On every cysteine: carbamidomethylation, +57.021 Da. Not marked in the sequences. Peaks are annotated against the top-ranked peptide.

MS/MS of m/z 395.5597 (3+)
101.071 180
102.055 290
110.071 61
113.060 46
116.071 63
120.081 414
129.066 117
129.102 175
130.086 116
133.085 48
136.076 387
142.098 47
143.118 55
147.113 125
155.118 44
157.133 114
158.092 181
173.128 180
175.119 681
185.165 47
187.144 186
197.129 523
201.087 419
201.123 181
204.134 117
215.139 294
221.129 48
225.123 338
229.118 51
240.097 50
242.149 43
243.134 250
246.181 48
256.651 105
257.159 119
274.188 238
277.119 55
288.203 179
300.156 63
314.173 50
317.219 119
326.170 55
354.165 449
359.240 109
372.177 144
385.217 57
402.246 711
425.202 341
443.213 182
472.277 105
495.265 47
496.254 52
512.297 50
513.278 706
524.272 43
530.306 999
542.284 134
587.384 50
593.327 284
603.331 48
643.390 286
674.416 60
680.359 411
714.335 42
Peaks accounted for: 175.12 [y1]; 274.19 [y2]; 402.25 [y3]; 530.31 [y4]; 643.39 [y5]; 243.13 [b2]; 372.18 [b3]; 443.21 [b4]; 542.28 [b5]; 158.09 [y1-NH3]; 257.16 [y2-NH3]; 385.22 [y3-NH3]; 512.30 [y4-H2O]; 513.28 [y4-NH3]; 225.12 [b2-H2O]; 354.17 [b3-H2O]; 425.20 [b4-H2O]; 524.27 [b5-H2O]; 102.06 [a1]; 215.14 [a2]; 201.09 [internal EA]; 242.15 [internal IQ]; 300.16 [internal EAV]; 314.17 [internal LEA]; 101.07 [Imm-Q]
Proposed peptides:
1. ELEAVIQQVR, 99%
Formula: C51H89N15O17 | Monoisotopic mass: 1183.6561 Da | Mass error: +1.0 ppm | Cleavages seen: 8 of 9 | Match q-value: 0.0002

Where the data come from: Digestion: trypsin. Instrument = Q Exactive HF; fragmentation = HCD.